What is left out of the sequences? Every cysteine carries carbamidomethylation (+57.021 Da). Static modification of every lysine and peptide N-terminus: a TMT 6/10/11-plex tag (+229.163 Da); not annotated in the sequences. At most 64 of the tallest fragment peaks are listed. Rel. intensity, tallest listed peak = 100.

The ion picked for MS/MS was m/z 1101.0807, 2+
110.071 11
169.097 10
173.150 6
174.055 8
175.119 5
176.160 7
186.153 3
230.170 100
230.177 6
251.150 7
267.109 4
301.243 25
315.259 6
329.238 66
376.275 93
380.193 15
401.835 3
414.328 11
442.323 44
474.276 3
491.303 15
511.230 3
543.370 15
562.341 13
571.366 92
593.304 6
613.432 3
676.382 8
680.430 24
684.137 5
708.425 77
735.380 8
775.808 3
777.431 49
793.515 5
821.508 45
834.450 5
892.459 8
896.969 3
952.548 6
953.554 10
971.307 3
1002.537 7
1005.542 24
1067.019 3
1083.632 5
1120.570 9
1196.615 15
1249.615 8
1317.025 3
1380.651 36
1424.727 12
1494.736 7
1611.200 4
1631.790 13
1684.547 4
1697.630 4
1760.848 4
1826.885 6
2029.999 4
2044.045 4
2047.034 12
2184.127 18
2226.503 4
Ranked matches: {"VIEHIMEDLDTNADK": 0.99}
Modified residues: only the fixed ones | Chemical formula: C89[13C]8H159N21[15N]2O32S | Calculated monoisotopic mass: 2200.1451 Da | Error: +0.8 ppm | Explained intensity: 81% | Backbone bonds with an ion: 14 of 14 | Source protein: Protein S100-A9 (S100A9, P06702) | Organism: Homo sapiens | Measured neutral mass: 2200.147 Da
Ions assigned:
110.071 11 H immonium
169.097 10 unknown
173.150 6 unknown
174.055 8 unknown
175.119 5 unknown
176.160 7 unknown
186.153 3 unknown
230.170 100 cleaved tag
230.177 6 unknown
251.150 7 internal HI
267.109 4 internal EH
301.243 25 a1
315.259 6 unknown
329.238 66 b1
376.275 93 y1
380.193 15 internal IEH
401.835 3 unknown
414.328 11 a2
442.323 44 b2
474.276 3 y2-NH3
491.303 15 y2
511.230 3 internal EHIM
543.370 15 a3
562.341 13 y3
571.366 92 b3
593.304 6 unknown
613.432 3 unknown
676.382 8 y4
680.430 24 a4
684.137 5 unknown
708.425 77 b4
735.380 8 unknown
775.808 3 unknown
777.431 49 y5
793.515 5 a5
821.508 45 b5
834.450 5 unknown
892.459 8 y6
896.969 3 unknown
952.548 6 b6
953.554 10 unknown
971.307 3 unknown
1002.537 7 unknown
1005.542 24 y7
1067.019 3 unknown
1083.632 5 unknown
1120.570 9 y8
1196.615 15 b8
1249.615 8 y9
1317.025 3 unknown
1380.651 36 y10
1424.727 12 b10
1494.736 7 unknown
1611.200 4 unknown
1631.790 13 unknown
1684.547 4 unknown
1697.630 4 unknown
1760.848 4 unknown
1826.885 6 unknown
2029.999 4 unknown
2044.045 4 unknown
2047.034 12 unknown
2184.127 18 unknown
2226.503 4 unknown

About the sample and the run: The sample was obtained from Homo sapiens. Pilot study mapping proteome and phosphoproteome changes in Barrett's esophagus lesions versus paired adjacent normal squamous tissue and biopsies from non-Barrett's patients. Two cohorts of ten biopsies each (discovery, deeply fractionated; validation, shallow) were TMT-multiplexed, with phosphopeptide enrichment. Proteins were subjected to digestion with trypsin. The spectra were recorded on Q Exactive HF-X. These are deconvoluted peaks, so an ion of higher charge, the precursor included, can appear at its 1+ m/z.